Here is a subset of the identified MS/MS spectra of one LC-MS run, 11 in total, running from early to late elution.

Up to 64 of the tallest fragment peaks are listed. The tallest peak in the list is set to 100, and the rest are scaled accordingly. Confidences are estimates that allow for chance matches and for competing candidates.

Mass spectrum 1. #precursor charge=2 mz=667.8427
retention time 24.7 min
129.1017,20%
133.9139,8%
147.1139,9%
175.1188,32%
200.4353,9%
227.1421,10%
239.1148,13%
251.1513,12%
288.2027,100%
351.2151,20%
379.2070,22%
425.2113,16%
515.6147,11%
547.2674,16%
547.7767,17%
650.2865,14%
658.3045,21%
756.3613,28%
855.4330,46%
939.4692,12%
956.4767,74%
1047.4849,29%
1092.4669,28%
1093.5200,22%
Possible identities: {"GALHTVSHEDIR": "very high, 99%"}
Precursor mass error: -2.3 ppm
Order taken from the database: G1-L3, S7-D10
Peaks accounted for: 175.1188: y1; 288.2027: y2; 756.3613: y6; 855.4330: y7; 956.4767: y8; 1093.5200: y9; 547.2674: y9^2+; 379.2070: b4; 1047.4849: b10; 351.2151: a4; 239.1148: int HT; 251.1513: int LH; 425.2113: int HTVS

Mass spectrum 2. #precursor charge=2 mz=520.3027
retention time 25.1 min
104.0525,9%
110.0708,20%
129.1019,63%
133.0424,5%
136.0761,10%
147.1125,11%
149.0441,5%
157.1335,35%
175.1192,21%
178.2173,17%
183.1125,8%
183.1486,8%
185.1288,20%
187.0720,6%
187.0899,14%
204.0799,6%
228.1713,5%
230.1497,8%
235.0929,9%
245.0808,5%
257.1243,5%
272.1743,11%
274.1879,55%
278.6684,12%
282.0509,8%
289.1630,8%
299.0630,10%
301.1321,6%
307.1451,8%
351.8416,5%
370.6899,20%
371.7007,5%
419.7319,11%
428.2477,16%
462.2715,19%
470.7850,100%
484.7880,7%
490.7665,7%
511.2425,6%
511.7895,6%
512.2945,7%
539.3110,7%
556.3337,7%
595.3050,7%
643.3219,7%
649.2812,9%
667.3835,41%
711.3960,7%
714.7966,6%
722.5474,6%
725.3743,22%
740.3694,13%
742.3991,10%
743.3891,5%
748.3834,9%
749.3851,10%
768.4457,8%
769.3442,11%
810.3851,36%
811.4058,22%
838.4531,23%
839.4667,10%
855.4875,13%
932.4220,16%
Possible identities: {"AILGEQRPR": "very high, 99%"}
Precursor mass error: -2.5 ppm
Order taken from the database: G4-E5, Q6-R7
Peaks accounted for: 175.1192: y1; 272.1743: y2; 556.3337: y4; 278.6684: y4^2+; 742.3991: y6; 371.7007: y6^2+; 855.4875: y7; 428.2477: y7^2+; 484.7880: y8^2+; 185.1288: b2; 768.4457: b7; 539.3110: y4-NH3; 725.3743: y6-NH3; 838.4531: y7-NH3; 419.7319: y7-NH3^2+; 595.3050: b6-NH3; 157.1335: a2; 511.7895: precursor-NH3^2+; 512.2945: precursor-NH3^2+ isotope

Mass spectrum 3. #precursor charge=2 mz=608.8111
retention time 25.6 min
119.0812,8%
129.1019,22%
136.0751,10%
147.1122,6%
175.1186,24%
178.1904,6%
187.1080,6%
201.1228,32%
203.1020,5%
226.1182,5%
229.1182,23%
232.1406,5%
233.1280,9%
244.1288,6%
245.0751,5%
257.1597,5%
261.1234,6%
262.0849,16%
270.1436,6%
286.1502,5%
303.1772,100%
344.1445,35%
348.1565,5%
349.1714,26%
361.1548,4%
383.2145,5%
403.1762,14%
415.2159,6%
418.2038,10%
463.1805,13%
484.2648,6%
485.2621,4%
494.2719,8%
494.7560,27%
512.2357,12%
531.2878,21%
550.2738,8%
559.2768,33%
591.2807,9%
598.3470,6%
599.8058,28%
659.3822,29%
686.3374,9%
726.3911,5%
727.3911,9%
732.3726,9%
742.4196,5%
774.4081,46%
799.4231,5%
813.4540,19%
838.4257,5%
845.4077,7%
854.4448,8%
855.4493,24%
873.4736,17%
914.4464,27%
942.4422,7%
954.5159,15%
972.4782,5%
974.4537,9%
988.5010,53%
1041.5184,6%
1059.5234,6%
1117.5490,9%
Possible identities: {"VEDVDKLDQR": "very high, 99%"}
Precursor mass error: -1.5 ppm
Order taken from the database: none
Peaks accounted for: 175.1186: y1; 303.1772: y2; 418.2038: y3; 531.2878: y4; 659.3822: y5; 774.4081: y6; 873.4736: y7; 988.5010: y8; 494.7560: y8^2+; 1117.5490: y9; 559.2768: y9^2+; 229.1182: b2; 344.1445: b3; 686.3374: b6; 799.4231: b7; 914.4464: b8; 286.1502: y2-NH3; 550.2738: y9-H2O^2+; 201.1228: a2; 599.8058: precursor-H2O^2+; 244.1288: int DK; 245.0751: int ED
Likely interfering peptide: RMDAPASAAAVR [z=2] - 403.1762: b3; 742.4196: y8; 813.4540: y9; 942.4422: b10; 1041.5184: b11; 1059.5234: y11

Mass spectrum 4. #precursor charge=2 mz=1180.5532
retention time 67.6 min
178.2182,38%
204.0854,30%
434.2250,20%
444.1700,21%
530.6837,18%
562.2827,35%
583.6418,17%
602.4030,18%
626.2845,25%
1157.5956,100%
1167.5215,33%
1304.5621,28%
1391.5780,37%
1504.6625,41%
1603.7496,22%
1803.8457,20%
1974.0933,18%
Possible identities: {"NEAELSLVLSHC(+57.02)TGATDGATADK": "high, 90%"}
Precursor mass error: -1.8 ppm
Order taken from the database: N1-E4, S6-L7, H11-D17, G18-A19, T20-K23
Peaks accounted for: 434.2250: y4; 562.2827: y6; 1304.5621: y13; 1391.5780: y14; 1504.6625: y15; 1603.7496: y16; 1803.8457: y18; 444.1700: b4; 626.2845: b6-H2O

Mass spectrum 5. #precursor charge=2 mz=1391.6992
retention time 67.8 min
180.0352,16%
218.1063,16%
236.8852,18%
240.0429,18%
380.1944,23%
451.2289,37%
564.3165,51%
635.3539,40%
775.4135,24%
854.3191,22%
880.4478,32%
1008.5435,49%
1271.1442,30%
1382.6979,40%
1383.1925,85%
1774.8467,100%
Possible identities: {"EIHALASASKPLASWTTQQGIQEC(+57.02)R": "high, 90%"}
Precursor mass error: -1.1 ppm
Order taken from the database: E1-H3, S7-S9, P11-R25
Peaks accounted for: 1774.8467: y15; 380.1944: b3; 451.2289: b4; 564.3165: b5; 635.3539: b6; 880.4478: b9; 1008.5435: b10; 775.4135: b8-H2O; 1382.6979: precursor-H2O^2+; 1383.1925: precursor-NH3^2+

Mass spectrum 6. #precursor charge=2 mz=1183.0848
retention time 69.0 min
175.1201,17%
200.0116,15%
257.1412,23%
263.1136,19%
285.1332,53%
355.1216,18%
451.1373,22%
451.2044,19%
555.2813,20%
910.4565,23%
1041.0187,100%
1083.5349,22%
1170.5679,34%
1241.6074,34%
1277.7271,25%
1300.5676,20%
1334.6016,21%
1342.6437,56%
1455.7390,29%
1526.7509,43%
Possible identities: {"FHPSEQLALTASGDQTAHIWR": "high, 90%"}
Precursor mass error: -2.6 ppm
Order taken from the database: F1-H2, P3-L7, G13-W20
Peaks accounted for: 175.1201: y1; 1083.5349: y9; 1170.5679: y10; 1241.6074: y11; 1342.6437: y12; 1455.7390: y13; 1526.7509: y14; 1041.0187: y19^2+; 285.1332: b2; 910.4565: b8; 451.2044: b4-H2O; 257.1412: a2; 555.2813: int PSEQL

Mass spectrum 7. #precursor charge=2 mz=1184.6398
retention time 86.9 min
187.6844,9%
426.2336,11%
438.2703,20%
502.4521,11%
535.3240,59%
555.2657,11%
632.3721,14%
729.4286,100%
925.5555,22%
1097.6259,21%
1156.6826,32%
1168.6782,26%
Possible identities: {"TLSSPSLQTDGIAATPVPPPPPPK": "high, 90%"}
Precursor mass error: -1.5 ppm
Order taken from the database: T1-I12, A14-T15, P16-V17, P21-K24
Peaks accounted for: 438.2703: y4; 535.3240: y5; 632.3721: y6; 729.4286: y7; 925.5555: y9; 1097.6259: y11; 1168.6782: y12; 426.2336: int PSLQ

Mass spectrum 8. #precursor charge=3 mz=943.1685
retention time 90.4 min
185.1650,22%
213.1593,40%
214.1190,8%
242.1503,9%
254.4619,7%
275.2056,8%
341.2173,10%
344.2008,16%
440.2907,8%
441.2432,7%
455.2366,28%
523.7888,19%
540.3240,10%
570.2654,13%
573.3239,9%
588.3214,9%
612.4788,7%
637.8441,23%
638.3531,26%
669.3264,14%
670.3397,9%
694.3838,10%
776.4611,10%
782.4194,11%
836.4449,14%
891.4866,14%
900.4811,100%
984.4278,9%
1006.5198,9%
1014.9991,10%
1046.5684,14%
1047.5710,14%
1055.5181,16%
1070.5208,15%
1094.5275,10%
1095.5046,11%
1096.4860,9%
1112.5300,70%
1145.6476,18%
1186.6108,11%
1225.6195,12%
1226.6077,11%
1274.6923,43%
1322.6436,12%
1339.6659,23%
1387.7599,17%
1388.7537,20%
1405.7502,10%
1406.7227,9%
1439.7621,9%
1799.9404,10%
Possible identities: {"VLMLTLQNDPPSLETGVQDKEMLKK": "high, 90%"}
Precursor mass error: -1.2 ppm
Order taken from the database: V1-L2, L4-Q7, N8-D9, P10-L13, E14-T15, G16-Q18, K20-L23
Peaks accounted for: 275.2056: y2; 776.4611: y6; 891.4866: y7; 588.3214: y10^2+; 1405.7502: y12; 1799.9404: y16; 900.4811: y16^2+; 1014.9991: y18^2+; 213.1593: b2; 344.2008: b3; 1006.5198: y18-NH3^2+; 1070.5208: y19-NH3^2+; 540.3240: b5-H2O; 185.1650: a2

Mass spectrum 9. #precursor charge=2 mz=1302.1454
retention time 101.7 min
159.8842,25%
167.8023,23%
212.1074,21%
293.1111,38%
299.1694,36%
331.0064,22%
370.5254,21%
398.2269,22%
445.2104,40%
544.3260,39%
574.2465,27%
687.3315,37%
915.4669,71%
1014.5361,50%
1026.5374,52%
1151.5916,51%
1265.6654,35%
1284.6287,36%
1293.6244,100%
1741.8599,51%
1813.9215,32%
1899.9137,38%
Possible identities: {"QGLYELSASNFELHVAQGDHFIK": "high, 90%"}
Precursor mass error: -2.1 ppm
Order taken from the database: Q1-L3, Y4-L6, S7-A8, S9-L13, A16-D19, H20-K23
Peaks accounted for: 544.3260: y4; 915.4669: y8; 1014.5361: y9; 1151.5916: y10; 1741.8599: y15; 1899.9137: y17; 299.1694: b3; 445.2104: b4-NH3; 574.2465: b5-NH3; 687.3315: b6-NH3; 1293.6244: precursor-NH3^2+; 293.1111: int YE

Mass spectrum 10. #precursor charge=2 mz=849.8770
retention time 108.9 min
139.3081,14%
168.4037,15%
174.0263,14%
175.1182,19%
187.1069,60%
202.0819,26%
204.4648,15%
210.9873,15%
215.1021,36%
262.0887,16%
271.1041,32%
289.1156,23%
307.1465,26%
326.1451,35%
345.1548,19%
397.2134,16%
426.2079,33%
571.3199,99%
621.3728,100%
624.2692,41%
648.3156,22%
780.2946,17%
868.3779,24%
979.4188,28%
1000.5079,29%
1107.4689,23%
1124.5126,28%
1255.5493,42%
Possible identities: {"DVASAMQQMLTESC(+57.02)K": "high, 90%"}
Precursor mass error: -1.7 ppm
Order taken from the database: D1-V2, A3-A5, M9-L10, T11-S13, C14-K15
Peaks accounted for: 307.1465: y2; 624.2692: y5; 868.3779: y7; 1124.5126: y9; 1255.5493: y10; 215.1021: b2; 979.4188: y8-NH3; 1107.4689: y9-NH3; 187.1069: a2

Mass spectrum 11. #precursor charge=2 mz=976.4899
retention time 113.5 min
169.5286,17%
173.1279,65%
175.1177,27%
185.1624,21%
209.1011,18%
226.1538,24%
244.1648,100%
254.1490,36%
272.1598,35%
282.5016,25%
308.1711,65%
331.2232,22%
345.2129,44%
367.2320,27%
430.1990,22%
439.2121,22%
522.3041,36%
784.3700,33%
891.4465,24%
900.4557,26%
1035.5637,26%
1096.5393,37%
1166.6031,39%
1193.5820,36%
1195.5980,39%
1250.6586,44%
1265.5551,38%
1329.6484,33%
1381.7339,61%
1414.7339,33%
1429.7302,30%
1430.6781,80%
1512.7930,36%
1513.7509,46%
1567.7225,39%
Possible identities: {"GLTLHGATNGLMYMFTPK": "very high, 99%"}
Precursor mass error: -2.2 ppm
Order taken from the database: G1-L2, G6-L11, M14-F15, P17-K18
Peaks accounted for: 244.1648: y2; 345.2129: y3; 1430.6781: y13; 1567.7225: y14; 784.3700: y14^2+; 891.4465: y16^2+; 272.1598: b3; 522.3041: b5; 1035.5637: b11; 1166.6031: b12; 1329.6484: b13; 226.1538: y2-H2O; 254.1490: b3-H2O; 367.2320: b4-H2O; 308.1711: int LHG

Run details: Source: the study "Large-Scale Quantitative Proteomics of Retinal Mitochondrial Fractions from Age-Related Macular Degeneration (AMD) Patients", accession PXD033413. Species sampled: Homo sapiens. Sample details: material: retinal pigment epithelium, organelle-enriched fraction; clinical group: early AMD (Minnesota Grading System stage 2). The digesting enzyme was trypsin. Instrument of acquisition: Orbitrap Fusion Lumos.